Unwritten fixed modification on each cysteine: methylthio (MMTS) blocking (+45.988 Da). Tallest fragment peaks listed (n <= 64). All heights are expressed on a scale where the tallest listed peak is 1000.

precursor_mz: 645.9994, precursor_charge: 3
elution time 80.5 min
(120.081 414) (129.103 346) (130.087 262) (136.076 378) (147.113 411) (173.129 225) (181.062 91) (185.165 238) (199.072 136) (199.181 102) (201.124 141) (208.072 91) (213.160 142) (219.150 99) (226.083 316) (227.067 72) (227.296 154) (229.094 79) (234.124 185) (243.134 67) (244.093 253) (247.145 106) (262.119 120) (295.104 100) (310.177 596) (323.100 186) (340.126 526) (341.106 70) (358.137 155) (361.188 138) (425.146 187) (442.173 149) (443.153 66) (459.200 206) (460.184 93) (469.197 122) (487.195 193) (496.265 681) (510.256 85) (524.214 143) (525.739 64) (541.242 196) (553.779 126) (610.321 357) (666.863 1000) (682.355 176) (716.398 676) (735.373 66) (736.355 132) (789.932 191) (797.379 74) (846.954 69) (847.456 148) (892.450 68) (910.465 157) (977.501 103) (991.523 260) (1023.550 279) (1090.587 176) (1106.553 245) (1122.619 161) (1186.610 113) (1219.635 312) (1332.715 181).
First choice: ENNFVILDVRPEAEYK, probability 0.99
Modified residues: none
Mass error: +1.3 ppm
Intensity explained: 70%
Bonds covered: 12 of 15
Species: Arabidopsis thaliana
Measured neutral mass: 1934.976 Da
Fragment annotation: imm F 120.081, y1-H2O 129.103, y1-NH3 130.087, imm Y 136.076, y1 147.113, int. VI-CO 185.165, int. VI 213.160, int. FV-CO 219.150, b2-H2O 226.083, b2-NH3 227.067, int. NN 229.094, int. NF-CO 234.124, b2 244.093, int. FV 247.145, int. NF 262.119, y2 310.177, b3-H2O 340.126, b3-NH3 341.106, b3 358.137, int. NFV 361.188, b4-H2O 487.195, y8²⁺ 496.265, y4 510.256, y9²⁺ 553.779, y10²⁺ 610.321, y11²⁺ 666.863, y12²⁺ 716.398, y6 736.355, y13²⁺ 789.932, y14²⁺ 846.954, y7 892.450, y8 991.523, y9 1106.553, y10 1219.635, y11 1332.715

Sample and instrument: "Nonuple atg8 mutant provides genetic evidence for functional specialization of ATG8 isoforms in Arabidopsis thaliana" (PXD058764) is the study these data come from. In terms of species, the sample is from Arabidopsis thaliana. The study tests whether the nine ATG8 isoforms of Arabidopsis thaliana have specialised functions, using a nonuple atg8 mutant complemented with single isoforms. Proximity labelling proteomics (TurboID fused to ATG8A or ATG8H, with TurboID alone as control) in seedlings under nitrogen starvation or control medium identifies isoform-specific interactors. Recorded for this sample: strain: Col-0; material: seedlings, 7-day-old; extract: streptavidin pull-down of biotinylated proteins, on-bead trypsin digest. For digestion, trypsin was used. How were the spectra acquired? On Orbitrap Exploris 480, using HCD.